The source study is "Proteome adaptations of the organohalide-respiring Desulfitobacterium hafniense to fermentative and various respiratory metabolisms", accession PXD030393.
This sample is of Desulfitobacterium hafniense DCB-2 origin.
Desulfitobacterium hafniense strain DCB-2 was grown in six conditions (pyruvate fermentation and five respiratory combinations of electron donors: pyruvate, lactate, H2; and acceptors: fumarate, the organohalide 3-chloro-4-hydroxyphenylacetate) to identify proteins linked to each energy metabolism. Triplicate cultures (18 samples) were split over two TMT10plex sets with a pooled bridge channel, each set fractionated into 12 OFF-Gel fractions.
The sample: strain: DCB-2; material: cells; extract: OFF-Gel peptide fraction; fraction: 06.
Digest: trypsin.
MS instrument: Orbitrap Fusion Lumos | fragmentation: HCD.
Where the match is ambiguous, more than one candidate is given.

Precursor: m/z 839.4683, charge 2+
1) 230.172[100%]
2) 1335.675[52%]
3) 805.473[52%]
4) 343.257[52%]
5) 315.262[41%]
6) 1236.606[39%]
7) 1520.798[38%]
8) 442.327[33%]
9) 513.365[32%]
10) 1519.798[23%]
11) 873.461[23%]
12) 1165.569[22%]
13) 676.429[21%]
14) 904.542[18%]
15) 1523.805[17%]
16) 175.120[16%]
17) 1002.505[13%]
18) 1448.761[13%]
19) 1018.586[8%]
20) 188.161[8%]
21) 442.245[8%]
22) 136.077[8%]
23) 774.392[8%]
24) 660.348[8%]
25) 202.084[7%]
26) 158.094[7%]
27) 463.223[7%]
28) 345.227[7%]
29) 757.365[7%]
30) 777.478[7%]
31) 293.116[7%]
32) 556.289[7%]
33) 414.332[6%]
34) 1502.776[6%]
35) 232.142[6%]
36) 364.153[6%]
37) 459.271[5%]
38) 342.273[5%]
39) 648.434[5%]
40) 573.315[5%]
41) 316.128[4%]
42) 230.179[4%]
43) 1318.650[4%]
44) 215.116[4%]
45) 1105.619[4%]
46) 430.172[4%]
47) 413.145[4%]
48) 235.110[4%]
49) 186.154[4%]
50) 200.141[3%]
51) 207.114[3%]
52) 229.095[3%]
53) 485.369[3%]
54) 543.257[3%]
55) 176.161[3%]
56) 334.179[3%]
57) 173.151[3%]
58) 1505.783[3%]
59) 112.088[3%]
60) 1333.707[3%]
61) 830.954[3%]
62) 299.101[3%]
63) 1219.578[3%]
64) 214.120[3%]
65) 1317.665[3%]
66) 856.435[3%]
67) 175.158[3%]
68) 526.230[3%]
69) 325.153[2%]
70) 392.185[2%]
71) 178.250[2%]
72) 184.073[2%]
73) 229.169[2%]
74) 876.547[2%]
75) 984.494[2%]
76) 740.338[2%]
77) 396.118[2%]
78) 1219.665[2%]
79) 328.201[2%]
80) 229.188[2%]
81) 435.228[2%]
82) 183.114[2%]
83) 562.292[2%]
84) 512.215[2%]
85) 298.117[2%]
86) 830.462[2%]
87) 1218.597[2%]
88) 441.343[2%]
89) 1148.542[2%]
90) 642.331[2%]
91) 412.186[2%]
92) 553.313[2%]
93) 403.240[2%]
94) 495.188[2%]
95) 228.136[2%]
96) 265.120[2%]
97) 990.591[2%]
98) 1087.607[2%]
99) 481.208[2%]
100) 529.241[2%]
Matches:
1. (tmt)-IVAYEVNSNNIGR (very high, 99%)
Mods: a TMT 6/10/11-plex tag on the N-terminus | Elemental formula: C70[13C]4H121N20[15N]O23 | Calculated mass: 1676.9049 Da | Error: +10.2 ppm | Bond coverage: 12 of 12 | Protein: Alkyl hydroperoxide reductase C (Dhaf_0476, B8FTZ4) | Position in protein: 131-143 | Observed mass: 1676.922 Da
Peak assignments: 230.172 (cleaved tag), 1335.675 (y12), 805.473 (b5), 343.257 (b1), 315.262 (a1), 1236.606 (y11), 442.327 (b2), 513.365 (b3), 873.461 (y8), 1165.569 (y10), 676.429 (b4), 904.542 (b6), 175.120 (y1), 1002.505 (y9), 1018.586 (b7), 442.245 (y4-NH3), 136.077 (imm(Y)), 774.392 (y7), 660.348 (y6), 202.084 (internal NS), 158.094 (y1-NH3), 463.223 (internal VAYE), 345.227 (y3), 757.365 (y7-NH3), 777.478 (a5), 293.116 (internal YE), 556.289 (y5-NH3), 414.332 (a2), 232.142 (y2), 364.153 (internal AYE), 459.271 (y4), 648.434 (a4), 573.315 (y5), 316.128 (internal NSN), 1318.650 (y12-NH3), 215.116 (y2-NH3), 1105.619 (b8), 430.172 (internal NSNN), 235.110 (internal AY), 200.141 (internal NI-CO), 207.114 (internal AY-CO), 229.095 (internal NN), 485.369 (a3), 334.179 (internal VAY), 112.088 (imm(R-NH3)), 1333.707 (b10), 830.954 (p-NH3++), 1219.578 (y11-NH3), 214.120 (internal VN), 1317.665 (y12-H2O), 856.435 (y8-NH3), 392.185 (internal YEV), 184.073 (internal NS-H2O), 876.547 (a6), 984.494 (y9-H2O), 1219.665 (b9), 328.201 (y3-NH3), 298.117 (internal NSN-H2O), 830.462 (p-H2O++), 1218.597 (y11-H2O), 1148.542 (y10-NH3), 642.331 (y6-H2O), 228.136 (internal NI), 265.120 (internal YE-CO), 990.591 (a7), 1087.607 (b8-H2O)